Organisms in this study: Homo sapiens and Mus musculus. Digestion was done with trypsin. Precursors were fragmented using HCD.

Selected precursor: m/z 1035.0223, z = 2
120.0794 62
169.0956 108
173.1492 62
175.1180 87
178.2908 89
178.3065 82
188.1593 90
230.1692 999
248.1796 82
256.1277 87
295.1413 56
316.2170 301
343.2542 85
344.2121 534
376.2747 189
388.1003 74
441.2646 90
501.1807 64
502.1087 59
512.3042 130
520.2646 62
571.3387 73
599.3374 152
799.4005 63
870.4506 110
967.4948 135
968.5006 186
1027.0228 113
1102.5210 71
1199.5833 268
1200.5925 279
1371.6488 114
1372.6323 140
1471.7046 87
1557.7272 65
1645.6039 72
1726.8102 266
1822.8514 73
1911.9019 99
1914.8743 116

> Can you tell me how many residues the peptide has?
A total of 18 residues.

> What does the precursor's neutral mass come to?
Evaluating 2 × (m/z − 1.00728) gives 2068.030 Da.

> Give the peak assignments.
175.1180 y1 +R, 799.4005 y7, 967.4948 y9 +PA, 1371.6488 y13, 1557.7272 y15 +SV, 344.2121 b1 +(tmt)-N, 441.2646 b2 +P, 512.3042 b3 +A, 599.3374 b4 +S, 870.4506 b7 +VGD, 1102.5210 b9 +TM, 1199.5833 b10 +P, 316.2170 a1, 571.3387 a4, 256.1277 internal PAS, 120.0794 imm(F), 230.1692 whole tag, 1200.5925 b10+i

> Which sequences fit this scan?
- (tmt)-NPASVGDTMPAFFGSVSR (0.99)